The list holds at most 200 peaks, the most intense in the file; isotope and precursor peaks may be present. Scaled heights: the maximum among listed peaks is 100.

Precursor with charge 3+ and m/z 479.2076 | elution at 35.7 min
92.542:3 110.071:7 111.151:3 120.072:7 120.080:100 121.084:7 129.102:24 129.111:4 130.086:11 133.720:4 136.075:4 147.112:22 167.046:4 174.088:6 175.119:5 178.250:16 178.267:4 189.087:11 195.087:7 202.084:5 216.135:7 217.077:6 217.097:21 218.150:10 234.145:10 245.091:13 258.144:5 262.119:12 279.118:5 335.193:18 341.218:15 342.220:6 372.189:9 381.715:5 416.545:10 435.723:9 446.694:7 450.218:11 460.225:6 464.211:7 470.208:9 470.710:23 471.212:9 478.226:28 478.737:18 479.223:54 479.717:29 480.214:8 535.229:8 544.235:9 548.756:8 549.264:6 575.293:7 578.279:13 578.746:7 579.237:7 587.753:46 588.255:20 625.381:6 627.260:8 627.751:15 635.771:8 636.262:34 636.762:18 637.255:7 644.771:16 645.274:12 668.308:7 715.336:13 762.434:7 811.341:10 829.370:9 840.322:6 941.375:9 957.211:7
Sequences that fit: {"FNSEENHQDTSK": 0.99}
PTMs: none; Chemical formula: C58H86N18O25; Calculated monoisotopic mass: 1434.6012 Da; Precursor error: -0.1 ppm; Explained intensity: 57%; Precursor neutral mass: 1434.601 Da; Residues whose order the peaks leave open: none
Matched peaks: 120.080: immonium F; 587.753: y10^2; 636.262: y11-NH3^2; 129.102: y1-H2O; 470.710: y8-H2O^2; 147.112: y1; 217.097: y4-NH3^2; 588.255: y10^2 M+1; 636.762: y11-NH3^2 M+1; 335.193: y3; 644.771: y11^2; 245.091: b2-NH3; 578.279: y5; 715.336: y6; 645.274: y11^2 M+1; 262.119: b2; 189.087: int. TS; 450.218: y4; 130.086: y1-NH3; 234.145: y2; 829.370: y7; 544.235: y9^2; 471.212: y8-H2O^2 M+1; 635.771: y11-H2O^2; 535.229: y9-H2O^2; 578.746: y10-H2O^2; 579.237: y10-NH3^2; 121.084: immonium F M+1; 110.071: immonium H; 216.135: y2-H2O; 174.088: int. NS-CO; 840.322: b7-H2O; 202.084: int. NS

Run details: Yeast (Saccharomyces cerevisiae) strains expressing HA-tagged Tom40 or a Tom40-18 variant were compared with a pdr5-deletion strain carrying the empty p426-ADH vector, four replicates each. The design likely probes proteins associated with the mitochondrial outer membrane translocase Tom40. Recorded for this sample: organism: Saccharomyces cerevisiae. Peptides were produced with trypsin as the protease. Fragmentation | HCD.